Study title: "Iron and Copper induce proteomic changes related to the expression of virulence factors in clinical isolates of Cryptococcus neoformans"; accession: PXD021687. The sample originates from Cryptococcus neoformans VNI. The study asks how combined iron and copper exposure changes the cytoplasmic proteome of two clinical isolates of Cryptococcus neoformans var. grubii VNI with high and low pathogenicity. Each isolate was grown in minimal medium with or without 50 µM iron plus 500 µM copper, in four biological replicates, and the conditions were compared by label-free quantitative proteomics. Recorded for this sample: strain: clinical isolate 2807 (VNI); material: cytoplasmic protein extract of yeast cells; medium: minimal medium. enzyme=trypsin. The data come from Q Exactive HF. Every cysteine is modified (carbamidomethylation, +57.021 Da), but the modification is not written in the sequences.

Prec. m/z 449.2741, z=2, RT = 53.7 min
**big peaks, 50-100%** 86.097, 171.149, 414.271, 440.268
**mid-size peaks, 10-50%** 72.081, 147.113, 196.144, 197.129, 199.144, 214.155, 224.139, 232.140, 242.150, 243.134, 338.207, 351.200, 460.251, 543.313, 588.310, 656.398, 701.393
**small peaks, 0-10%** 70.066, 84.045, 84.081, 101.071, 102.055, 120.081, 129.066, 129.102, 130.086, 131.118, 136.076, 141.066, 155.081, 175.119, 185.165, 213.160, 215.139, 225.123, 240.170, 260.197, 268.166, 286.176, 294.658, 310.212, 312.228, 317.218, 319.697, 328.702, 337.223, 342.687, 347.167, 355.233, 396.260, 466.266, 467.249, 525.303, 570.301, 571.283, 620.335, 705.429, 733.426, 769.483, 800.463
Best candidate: QLLEPGLK
Confidence in the match: 0.99
Next best: n/a
Elemental formula: C41H72N10O12
Mass error: +0.6 ppm
Intensity explained: 65%
Cleavages seen: 7 of 7
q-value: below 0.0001
Protein: 60S ribosomal protein L20 (CNAG_04726, J9VTC1)
Protein's organism: Cryptococcus neoformans
Precursor neutral mass: 896.534 Da
Ions assigned:
147.11 → y1
260.20 → y2
317.22 → y3
414.27 → y4
543.31 → y5
656.40 → y6
328.70 → y6^2
769.48 → y7
242.15 → b2
355.23 → b3
129.10 → y1-18
130.09 → y1-17
396.26 → y4-18
525.30 → y5-18
319.70 → y6-18^2
224.14 → b2-18
225.12 → b2-17
337.22 → b3-18
338.21 → b3-17
466.27 → b4-18
467.25 → b4-17
620.34 → b6-18
733.43 → b7-18
101.07 → a1
214.16 → a2
440.27 → p-18^2
155.08 → int. PG
215.14 → int. LE-28
243.13 → int. LE
268.17 → int. PGL
70.07 → immonium P
84.05 → immonium E-18
84.08 → immonium K-17
86.10 → immonium L/I
102.06 → immonium E